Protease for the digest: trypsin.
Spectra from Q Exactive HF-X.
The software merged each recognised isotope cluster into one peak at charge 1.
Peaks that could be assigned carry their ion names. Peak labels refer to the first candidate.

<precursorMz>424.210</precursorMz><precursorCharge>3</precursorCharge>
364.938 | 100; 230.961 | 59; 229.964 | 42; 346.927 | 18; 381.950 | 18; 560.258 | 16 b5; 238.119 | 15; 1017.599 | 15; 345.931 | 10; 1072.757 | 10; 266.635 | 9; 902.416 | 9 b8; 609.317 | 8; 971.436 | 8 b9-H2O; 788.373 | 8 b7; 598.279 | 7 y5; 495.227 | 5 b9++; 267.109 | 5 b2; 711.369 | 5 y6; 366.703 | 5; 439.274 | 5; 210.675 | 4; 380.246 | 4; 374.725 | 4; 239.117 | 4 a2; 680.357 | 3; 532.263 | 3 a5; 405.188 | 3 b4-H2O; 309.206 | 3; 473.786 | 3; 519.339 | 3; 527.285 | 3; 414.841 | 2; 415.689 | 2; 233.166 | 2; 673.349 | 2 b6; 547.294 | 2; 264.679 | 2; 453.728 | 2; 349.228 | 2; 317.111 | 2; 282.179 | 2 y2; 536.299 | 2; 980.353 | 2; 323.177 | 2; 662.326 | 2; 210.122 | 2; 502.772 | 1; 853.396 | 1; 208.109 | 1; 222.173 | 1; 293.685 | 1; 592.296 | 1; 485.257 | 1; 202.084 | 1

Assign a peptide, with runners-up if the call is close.
HEVGHIDNSMK(+4)
How sure: 99%
Lower-ranked matches: none in contention